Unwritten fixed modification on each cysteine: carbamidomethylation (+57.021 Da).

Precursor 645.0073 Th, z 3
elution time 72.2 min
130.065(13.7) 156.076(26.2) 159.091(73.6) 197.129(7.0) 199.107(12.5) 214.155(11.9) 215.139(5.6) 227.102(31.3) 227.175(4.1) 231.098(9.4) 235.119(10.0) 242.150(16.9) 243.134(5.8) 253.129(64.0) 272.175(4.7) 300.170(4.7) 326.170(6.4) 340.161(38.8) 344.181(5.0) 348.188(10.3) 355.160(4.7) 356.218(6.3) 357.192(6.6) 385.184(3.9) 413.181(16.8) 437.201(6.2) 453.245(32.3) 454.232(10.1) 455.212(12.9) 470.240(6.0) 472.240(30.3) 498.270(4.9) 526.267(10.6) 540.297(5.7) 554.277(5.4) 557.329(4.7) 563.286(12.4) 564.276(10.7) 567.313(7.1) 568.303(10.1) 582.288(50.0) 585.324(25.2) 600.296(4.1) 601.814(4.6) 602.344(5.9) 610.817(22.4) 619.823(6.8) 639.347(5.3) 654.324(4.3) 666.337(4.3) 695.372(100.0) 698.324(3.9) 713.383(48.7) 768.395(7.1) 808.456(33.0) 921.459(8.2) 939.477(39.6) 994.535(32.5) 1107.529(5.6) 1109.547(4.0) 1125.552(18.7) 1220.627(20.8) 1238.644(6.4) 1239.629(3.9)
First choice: QITEIQPEWLLEISPH (near certain)
PTMs: none; Calculated monoisotopic mass: 1931.9993 Da; Explained intensity: 90%; Bonds covered: 12 of 15; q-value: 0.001; Protein: Pre-mRNA-splicing factor ATP-dependent RNA helicase-like protein cdc28 (cdc28, Q10752); Protein positions: 1021-1036; Peptide ends: one end was not made by the enzyme
Fragment ions:
- 156.076: y1
- 253.129: y2
- 340.161: y3
- 453.245: y4
- 582.288: y5
- 695.372: y6
- 348.188: y6²⁺
- 808.456: y7
- 994.535: y8
- 1220.627: y10
- 610.817: y10²⁺
- 242.150: b2
- 472.240: b4
- 585.324: b5
- 713.383: b6
- 939.477: b8
- 1125.552: b9
- 1238.644: b10
- 235.119: y2-H2O
- 564.276: y5-H2O
- 601.814: y10-H2O²⁺
- 666.337: y11-NH3²⁺
- 326.170: b3-NH3
- 454.232: b4-H2O
- 455.212: b4-NH3
- 567.313: b5-H2O
- 568.303: b5-NH3
- 921.459: b8-H2O
- 214.155: a2
- 557.329: a5
- 197.129: int. IT-H2O
- 199.107: int. PE-CO
- 215.139: int. IT
- 227.102: int. PE
- 227.175: int. LL
- 231.098: int. TE
- 243.134: int. EI
- 272.175: int. WL-CO
- 300.170: int. WL
- 344.181: int. ITE
- 355.160: int. QPE
- 356.218: int. LLE
- 413.181: int. PEW
- 526.267: int. PEWL
- 639.347: int. PEWLL
- 768.395: int. PEWLLE
- 159.091: immonium W

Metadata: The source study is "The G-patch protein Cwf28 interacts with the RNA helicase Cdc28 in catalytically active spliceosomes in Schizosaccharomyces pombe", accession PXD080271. Sample: Schizosaccharomyces pombe. Conditions of this sample: strain: h- cwf28-TAP::KanMX4; genotype: Cwf28 C-terminally TAP-tagged; material: tandem affinity purification eluate from cells; treatment: bait: Cwf28-TAP; medium: YE + 5S, 32 °C; extract: tandem affinity purification, tryptic digest. The protease here was trypsin. The instrument was LTQ Orbitrap Elite, and the fragmentation method was HCD.